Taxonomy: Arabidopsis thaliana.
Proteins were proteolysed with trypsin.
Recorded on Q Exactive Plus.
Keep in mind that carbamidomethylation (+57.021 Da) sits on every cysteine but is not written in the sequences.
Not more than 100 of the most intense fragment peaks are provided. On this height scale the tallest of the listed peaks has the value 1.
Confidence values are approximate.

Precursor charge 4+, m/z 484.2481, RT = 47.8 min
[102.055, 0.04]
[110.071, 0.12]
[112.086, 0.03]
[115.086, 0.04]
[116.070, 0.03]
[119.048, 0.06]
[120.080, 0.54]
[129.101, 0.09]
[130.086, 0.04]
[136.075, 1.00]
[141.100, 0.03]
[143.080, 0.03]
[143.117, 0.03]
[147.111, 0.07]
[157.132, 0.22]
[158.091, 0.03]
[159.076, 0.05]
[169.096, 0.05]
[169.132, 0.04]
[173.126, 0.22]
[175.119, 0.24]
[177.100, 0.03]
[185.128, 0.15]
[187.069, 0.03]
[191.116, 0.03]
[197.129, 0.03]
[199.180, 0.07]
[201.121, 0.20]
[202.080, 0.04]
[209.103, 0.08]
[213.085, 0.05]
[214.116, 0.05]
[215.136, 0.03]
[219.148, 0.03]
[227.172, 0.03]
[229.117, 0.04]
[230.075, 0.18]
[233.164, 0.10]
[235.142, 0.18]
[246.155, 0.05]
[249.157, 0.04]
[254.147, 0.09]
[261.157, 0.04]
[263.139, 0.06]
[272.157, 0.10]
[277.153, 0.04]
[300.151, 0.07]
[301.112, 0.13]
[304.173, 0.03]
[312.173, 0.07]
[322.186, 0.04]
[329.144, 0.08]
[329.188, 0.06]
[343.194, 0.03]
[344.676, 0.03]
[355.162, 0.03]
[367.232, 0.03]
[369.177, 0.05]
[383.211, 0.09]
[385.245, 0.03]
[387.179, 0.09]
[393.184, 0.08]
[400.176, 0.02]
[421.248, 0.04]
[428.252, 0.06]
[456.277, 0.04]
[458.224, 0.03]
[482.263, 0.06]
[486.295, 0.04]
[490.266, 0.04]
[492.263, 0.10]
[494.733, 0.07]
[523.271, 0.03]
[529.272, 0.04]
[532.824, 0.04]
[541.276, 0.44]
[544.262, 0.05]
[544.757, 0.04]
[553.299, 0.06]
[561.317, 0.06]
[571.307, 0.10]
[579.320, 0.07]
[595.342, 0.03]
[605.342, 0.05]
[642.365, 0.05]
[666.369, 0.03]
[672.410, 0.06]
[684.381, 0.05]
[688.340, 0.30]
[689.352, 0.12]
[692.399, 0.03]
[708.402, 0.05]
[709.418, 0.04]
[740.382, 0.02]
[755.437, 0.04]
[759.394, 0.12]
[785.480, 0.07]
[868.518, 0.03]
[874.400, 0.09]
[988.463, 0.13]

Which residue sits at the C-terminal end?
R (arginine).

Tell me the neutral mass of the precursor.
1932.963 Da, the result of (m/z minus 1.00728) times 4.

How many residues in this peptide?
18 residues long.

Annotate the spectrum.
| m/z | ion |
|---|---|
| 175.119 | y1 |
| 312.173 | y2 |
| 383.211 | y3 |
| 541.276 | y5 |
| 688.340 | y6 |
| 344.676 | y6^2+ |
| 759.394 | y7 |
| 874.400 | y8 |
| 988.463 | y9 |
| 494.733 | y9^2+ |
| 544.262 | y10^2+ |
| 185.128 | b2 |
| 272.157 | b3 |
| 385.245 | b4 |
| 456.277 | b5 |
| 571.307 | b6 |
| 684.381 | b7 |
| 158.091 | y1-17 |
| 523.271 | y5-18 |
| 254.147 | b3-18 |
| 367.232 | b4-18 |
| 553.299 | b6-18 |
| 666.369 | b7-18 |
| 157.132 | a2 |
| 159.076 | int(AS) |
| 173.126 | int(SL-28) |
| 187.069 | int(AD) |
| 201.121 | int(SL) |
| 202.080 | int(ND-28) |
| 209.103 | int(AH) |
| 214.116 | int(VN) |
| 229.117 | int(DL) |
| 230.075 | int(ND) |
| 235.142 | int(YV-28) |
| 249.157 | int(LY-28) |
| 263.139 | int(YV) |
| 277.153 | int(LY) |
| 300.151 | int(LAD) |
| 301.112 | int(NDA) |
| 329.144 | int(VND) |
| 343.194 | int(ASLA) |
| 400.176 | int(VNDA) |
| 110.071 | H immonium |
| 112.086 | R-17 immonium |
| 120.080 | F immonium |
| 136.075 | Y immonium |

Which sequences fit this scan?
- LASLADLYVNDAFGTAHR (confident)

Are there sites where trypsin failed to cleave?
None were missed.

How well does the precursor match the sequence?
Theoretical m/z 484.2496; mass error -3.1 ppm.

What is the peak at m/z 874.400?
At m/z 874.400 the ion is y8, which denotes the last 8 residues (DAFGTAHR), charge 1+.